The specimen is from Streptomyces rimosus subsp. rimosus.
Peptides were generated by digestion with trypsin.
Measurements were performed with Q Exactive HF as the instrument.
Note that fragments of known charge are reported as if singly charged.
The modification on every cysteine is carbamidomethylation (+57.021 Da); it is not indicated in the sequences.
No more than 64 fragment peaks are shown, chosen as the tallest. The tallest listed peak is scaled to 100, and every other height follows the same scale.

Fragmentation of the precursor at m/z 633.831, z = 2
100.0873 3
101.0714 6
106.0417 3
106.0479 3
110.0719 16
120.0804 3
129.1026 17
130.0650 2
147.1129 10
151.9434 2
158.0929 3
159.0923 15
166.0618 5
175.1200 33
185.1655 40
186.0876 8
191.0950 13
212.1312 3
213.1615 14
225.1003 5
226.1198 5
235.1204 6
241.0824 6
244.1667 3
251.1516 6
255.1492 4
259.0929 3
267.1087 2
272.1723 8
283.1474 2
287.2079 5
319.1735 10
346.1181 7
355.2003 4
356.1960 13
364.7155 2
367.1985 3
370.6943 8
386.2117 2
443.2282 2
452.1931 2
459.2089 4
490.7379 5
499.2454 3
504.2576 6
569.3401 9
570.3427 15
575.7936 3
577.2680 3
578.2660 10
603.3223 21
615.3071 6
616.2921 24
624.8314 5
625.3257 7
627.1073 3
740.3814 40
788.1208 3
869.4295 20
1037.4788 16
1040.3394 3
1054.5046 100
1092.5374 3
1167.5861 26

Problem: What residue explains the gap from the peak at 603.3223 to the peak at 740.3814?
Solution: The step is 137.0591; histidine (H) has residue mass 137.0589 and matches it.

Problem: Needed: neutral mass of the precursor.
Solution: That works out to 1265.647 Da: (m/z − 1.00728) × 2.

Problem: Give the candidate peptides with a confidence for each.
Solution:
- VIGQEHGNIGSR [0.99]

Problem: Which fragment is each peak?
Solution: 101.0714 [Imm-Q] | 110.0719 [Imm-H] | 158.0929 [y1-NH3] | 175.1200 [y1] | 185.1655 [a2] | 186.0876 [internal GQ] | 213.1615 [b2] | 267.1087 [internal EH] | 319.1735 [y3] | 370.6943 [y7++] | 452.1931 [internal GQEH] | 499.2454 [y9++] | 603.3223 [y6] | 624.8314 [precursor-H2O++] | 625.3257 [precursor-NH3++] | 740.3814 [y7] | 869.4295 [y8] | 1037.4788 [y10-NH3] | 1054.5046 [y10] | 1092.5374 [b11] | 1167.5861 [y11]